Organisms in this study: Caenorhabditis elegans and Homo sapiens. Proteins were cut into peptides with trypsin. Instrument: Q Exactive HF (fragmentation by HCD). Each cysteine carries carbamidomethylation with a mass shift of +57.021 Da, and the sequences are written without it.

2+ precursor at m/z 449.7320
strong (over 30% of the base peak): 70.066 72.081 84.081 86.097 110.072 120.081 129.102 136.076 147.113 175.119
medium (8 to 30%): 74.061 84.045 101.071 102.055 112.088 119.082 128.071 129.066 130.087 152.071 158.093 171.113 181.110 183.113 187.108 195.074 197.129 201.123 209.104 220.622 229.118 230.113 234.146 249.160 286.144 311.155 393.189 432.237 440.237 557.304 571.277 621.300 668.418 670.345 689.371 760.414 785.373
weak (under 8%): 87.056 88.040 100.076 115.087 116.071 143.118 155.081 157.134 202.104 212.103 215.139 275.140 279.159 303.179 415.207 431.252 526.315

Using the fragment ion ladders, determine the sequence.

A precursor at m/z 449.7320 with charge 2+ means a neutral mass of 897.449 Da.

y ions in order from the C-terminus, measured from water plus a proton (19.018):
y1 175.119: +156.101 = R
y2 303.179: +128.060 = Q
y3 440.237: +137.058 = H
y4 571.277: +131.040 = M
y5 670.345: +99.068 = V
y6 785.373: +115.028 = D
From the last y ion to the whole peptide (MH+): 113.08 = L/I

We match the spectrum to LDVMHQR, calculated mass 897.449 Da. The steps do not tell L from I, so the letters chosen there are not shown by the ladders.

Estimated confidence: 99%
Matched peaks:
72.081 imm. V
84.045 imm. Q-NH3
86.097 imm. L/I
88.040 imm. D
101.071 imm. Q
110.072 imm. H
112.088 imm. R-NH3
158.093 y1-NH3+
175.119 y1+
201.123 a2+
229.118 b2+
286.144 y4++
303.179 y2+
393.189 y6++
440.237 y3+
571.277 y4+
670.345 y5+
785.373 y6+